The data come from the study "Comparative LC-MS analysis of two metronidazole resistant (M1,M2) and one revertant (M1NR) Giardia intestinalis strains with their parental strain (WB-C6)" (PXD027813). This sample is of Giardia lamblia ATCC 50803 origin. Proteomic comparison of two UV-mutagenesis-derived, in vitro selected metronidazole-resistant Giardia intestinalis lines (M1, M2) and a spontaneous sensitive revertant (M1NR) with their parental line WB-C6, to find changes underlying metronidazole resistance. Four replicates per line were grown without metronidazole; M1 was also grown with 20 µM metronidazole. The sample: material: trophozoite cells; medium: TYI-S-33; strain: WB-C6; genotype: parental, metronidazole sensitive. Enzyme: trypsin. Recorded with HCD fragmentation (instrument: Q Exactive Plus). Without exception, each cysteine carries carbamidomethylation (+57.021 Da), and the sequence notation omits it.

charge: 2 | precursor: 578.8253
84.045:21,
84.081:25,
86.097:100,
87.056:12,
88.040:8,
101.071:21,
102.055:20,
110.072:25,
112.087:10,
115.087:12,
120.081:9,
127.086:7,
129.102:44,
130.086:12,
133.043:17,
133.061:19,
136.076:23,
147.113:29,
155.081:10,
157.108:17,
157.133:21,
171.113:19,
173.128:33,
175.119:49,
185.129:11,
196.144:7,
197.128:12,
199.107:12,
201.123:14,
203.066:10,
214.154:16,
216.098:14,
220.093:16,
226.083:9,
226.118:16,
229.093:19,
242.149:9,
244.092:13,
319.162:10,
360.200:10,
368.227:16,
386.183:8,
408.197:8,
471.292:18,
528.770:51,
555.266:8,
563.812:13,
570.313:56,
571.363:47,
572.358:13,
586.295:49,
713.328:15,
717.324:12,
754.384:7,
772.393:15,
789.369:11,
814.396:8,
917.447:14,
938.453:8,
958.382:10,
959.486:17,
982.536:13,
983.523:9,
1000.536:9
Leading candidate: RQSVDVSPLR (90%)
Modifications: none
Molecular formula: C48H85N17O16
Precursor mass error: +0.0 ppm
Bond coverage: 4 of 9
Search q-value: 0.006
Protein match: Ribosomal protein S5 (GL50803_0012981, A8BZD3)
Position in protein: 122-131
Organism: Giardia intestinalis
Measured neutral mass: 1155.636 Da
Residues the ladder does not order: Q2-D5, V6-S7, P8-L9
Fragment ions: Q-NH3 immonium = 84.045, L/I immonium = 86.097, D immonium = 88.040, Q immonium = 101.071, R-NH3 immonium = 112.087, y1-H2O+ = 157.108, y1+ = 175.119, y3-NH3+ = 368.227, precursor-NH3++ = 570.313, y5+ = 571.363, b5+ = 586.295, b7-H2O+ = 754.384, b7+ = 772.393, b9+ = 982.536, y9-NH3+ = 983.523, y9+ = 1000.536